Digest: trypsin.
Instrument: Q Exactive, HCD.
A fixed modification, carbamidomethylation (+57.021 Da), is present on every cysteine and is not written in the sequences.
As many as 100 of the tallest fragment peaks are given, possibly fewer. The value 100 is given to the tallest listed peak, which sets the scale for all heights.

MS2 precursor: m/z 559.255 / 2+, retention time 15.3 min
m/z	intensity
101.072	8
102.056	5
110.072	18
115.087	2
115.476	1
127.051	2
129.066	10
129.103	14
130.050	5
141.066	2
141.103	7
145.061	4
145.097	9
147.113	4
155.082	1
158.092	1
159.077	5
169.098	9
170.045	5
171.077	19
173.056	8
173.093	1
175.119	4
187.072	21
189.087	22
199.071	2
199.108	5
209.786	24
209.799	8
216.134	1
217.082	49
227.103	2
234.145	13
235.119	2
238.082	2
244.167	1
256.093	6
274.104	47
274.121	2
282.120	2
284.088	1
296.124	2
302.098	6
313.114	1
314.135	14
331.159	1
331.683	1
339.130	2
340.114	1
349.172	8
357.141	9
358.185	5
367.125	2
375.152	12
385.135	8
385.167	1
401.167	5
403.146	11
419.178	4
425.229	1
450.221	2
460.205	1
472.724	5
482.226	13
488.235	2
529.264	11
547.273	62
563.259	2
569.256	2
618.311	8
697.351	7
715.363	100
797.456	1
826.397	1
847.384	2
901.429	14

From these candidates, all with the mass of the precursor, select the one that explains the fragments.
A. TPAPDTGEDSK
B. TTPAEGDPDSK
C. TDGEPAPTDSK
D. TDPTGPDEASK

Option C, TDGEPAPTDSK. Counting the matched b and y ions gives 6 for A, 3 for B, 12 for C and 6 for D.

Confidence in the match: 99%
Peak annotations:
- y1, 147.113
- y2, 234.145
- y3, 349.172
- y4, 450.221
- y5, 547.273
- y6, 618.311
- y7, 715.363
- y7(2+), 358.185
- y9, 901.429
- b2, 217.082
- b3, 274.104
- b4, 403.146
- y1-H2O, 129.103
- y2-H2O, 216.134
- y3-H2O, 331.159
- y5-H2O, 529.264
- y7-H2O, 697.351
- y8-H2O, 826.397
- b2-H2O, 199.071
- b3-H2O, 256.093
- b4-H2O, 385.135
- a2, 189.087
- a4, 375.152
- internal PA-CO, 141.103
- internal DG-CO, 145.061
- internal GE-CO, 159.077
- internal PA, 169.098
- internal DG, 173.056
- internal GE, 187.072
- internal PT, 199.108
- internal EP, 227.103
- internal DGE-H2O, 284.088
- internal PTD-H2O, 296.124
- internal DGE, 302.098
- internal PTD, 314.135
- internal PTDS, 401.167
- internal PAPTD, 482.226
- internal PAPTDS, 569.256
- imm E, 102.056